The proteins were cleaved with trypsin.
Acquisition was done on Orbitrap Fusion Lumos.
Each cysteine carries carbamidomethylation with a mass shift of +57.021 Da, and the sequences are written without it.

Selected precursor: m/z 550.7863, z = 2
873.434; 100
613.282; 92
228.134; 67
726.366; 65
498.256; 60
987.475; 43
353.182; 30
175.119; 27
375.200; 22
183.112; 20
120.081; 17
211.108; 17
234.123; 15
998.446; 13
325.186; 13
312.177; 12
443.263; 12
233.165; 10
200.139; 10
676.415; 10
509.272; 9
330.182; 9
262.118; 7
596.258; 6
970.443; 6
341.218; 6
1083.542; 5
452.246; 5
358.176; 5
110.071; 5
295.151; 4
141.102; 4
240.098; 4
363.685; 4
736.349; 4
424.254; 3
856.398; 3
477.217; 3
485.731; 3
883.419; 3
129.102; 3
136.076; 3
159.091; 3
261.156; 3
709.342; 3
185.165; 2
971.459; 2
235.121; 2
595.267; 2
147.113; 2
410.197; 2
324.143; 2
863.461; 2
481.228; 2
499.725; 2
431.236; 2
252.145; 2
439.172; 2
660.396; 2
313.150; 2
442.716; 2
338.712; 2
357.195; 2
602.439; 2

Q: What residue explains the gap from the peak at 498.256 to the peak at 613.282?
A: They sit 115.026 apart, and that matches aspartate (D) (residue mass 115.027).

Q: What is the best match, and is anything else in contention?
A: LNFIDWHR
Match probability: 99%

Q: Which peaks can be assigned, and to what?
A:
* 110.071 = immonium H
* 120.081 = immonium F
* 159.091 = immonium W
* 175.119 = y1
* 200.139 = a2
* 211.108 = b2-17
* 228.134 = b2
* 234.123 = int. NF-28
* 262.118 = int. NF
* 295.151 = y2-17
* 312.177 = y2
* 324.143 = int. WH
* 357.195 = b3-18
* 358.176 = b3-17
* 363.685 = y5(2+)
* 375.200 = b3
* 439.172 = int. DWH
* 481.228 = y3-17
* 485.731 = y7-17(2+)
* 498.256 = y3
* 595.267 = y4-18
* 596.258 = y4-17
* 613.282 = y4
* 709.342 = y5-17
* 726.366 = y5
* 873.434 = y6
* 970.443 = y7-17
* 987.475 = y7